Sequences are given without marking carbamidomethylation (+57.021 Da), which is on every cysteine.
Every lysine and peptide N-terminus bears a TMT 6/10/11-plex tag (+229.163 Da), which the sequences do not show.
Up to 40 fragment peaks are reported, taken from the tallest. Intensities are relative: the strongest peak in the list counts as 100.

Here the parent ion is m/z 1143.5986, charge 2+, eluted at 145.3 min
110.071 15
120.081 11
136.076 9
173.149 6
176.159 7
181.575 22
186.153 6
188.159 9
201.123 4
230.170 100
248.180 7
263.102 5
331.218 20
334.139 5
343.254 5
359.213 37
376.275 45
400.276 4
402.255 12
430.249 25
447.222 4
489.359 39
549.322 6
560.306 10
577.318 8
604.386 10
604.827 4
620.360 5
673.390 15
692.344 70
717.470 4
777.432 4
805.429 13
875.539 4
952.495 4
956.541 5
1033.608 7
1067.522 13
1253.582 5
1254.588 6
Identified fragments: immonium F (120.08); tag ion (230.17); internal FD (263.10); a1 (331.22); internal AFD (334.14); b1 (359.21); y1 (376.28); a2 (402.26); b2 (430.25); internal AFDL (447.22); y2 (489.36); a3 (549.32); b3 (577.32); y3 (604.39); b4 (692.34); y4 (717.47); a5 (777.43); b5 (805.43); y6 (875.54); b6 (952.50); y8 (1033.61); b7 (1067.52); b9 (1253.58); b9 13C (1254.59)
Shortlist:
#1 EAFDLFDADGTGTIDIK (confidence 99%)
PTMs: only the fixed ones | Explained intensity: 77% | Backbone bonds with an ion: 13 of 16 | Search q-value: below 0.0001 | Species: Mus musculus

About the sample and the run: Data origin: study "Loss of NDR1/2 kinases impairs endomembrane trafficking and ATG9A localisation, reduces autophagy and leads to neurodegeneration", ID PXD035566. The sample material stems from Mus musculus. Recorded for this sample: strain: C57BL/6J background; material: hippocampus; time: postnatal day 20; extract: total proteome (phospho-enrichment flow-through), high-pH reversed-phase fraction; tmt mix: 5 control and 5 Ndr1/2 double knockout hippocampi; fraction: high-pH fraction 4. The protein sample was treated with trypsin for digestion. MS instrument: Orbitrap Eclipse | fragmentation: HCD.